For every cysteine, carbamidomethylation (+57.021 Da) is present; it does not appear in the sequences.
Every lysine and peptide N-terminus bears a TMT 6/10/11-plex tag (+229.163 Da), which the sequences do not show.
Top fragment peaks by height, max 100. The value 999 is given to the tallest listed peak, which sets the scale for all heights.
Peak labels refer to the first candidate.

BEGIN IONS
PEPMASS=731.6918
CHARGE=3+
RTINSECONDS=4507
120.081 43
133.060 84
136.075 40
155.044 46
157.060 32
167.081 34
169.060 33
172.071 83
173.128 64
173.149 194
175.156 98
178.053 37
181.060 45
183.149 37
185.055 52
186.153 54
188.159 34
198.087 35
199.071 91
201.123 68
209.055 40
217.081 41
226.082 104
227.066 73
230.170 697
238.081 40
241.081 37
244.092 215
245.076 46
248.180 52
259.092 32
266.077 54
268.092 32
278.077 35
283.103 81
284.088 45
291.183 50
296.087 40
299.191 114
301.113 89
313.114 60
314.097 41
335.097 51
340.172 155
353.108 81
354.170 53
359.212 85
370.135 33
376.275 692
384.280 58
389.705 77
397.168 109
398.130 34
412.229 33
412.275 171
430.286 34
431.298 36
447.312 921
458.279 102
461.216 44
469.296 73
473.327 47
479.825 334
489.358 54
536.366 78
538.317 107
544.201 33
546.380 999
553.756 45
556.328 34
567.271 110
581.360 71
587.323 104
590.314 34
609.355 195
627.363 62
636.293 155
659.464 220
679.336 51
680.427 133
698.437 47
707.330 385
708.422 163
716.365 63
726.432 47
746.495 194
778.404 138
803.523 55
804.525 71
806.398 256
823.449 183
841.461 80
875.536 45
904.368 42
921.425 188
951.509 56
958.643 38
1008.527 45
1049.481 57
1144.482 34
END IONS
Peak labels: [(376.275, "y1 +K"), (447.312, "y2 +A"), (546.380, "y3 +V"), (659.464, "y4 +I"), (746.495, "y5 +S"), (875.536, "y6 +E"), (397.168, "b1 +S[Phospho]"), (567.271, "b3 +IG"), (904.368, "b6 +S[Phospho]AV"), (430.286, "y2-NH3"), (412.275, "b2-H3PO4"), (469.296, "b3-H3PO4"), (636.293, "b4-H3PO4"), (707.330, "b5-H3PO4"), (806.398, "b6-H3PO4"), (921.425, "b7-H3PO4"), (1049.481, "b8-H3PO4"), (172.071, "internal-GN"), (173.128, "internal-SI-CO"), (199.071, "internal-ES-H2O"), (201.123, "internal-SI"), (217.081, "internal-ES"), (244.092, "internal-DQ"), (301.113, "internal-DQG"), (230.170, "tag ion")]
Proposed peptide: S[Phospho]IGS[Phospho]AVDQGNESIVAK - 99%
Modifications: phosphorylation on S1 and phosphorylation on S4
Elemental formula: C81[13C]8H153N21[15N]2O36P2
Calculated mass: 2192.0533 Da
Mass error: +0.1 ppm
Explained intensity: 54%
Protein match: Rac GTPase-activating protein 1 (RACGAP1, Q9H0H5)

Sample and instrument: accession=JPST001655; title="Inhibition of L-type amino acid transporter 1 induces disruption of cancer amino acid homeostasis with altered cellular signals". The specimen is from Homo sapiens. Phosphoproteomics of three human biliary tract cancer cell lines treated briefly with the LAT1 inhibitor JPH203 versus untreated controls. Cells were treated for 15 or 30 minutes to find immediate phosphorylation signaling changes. Conditions of this sample: material: biliary tract cancer cells; strain: KKU-100; time: 15 min; extract: Fe(III)-IMAC phosphopeptide enrichment. The protein sample was treated with trypsin for digestion. Data acquired on Q Exactive.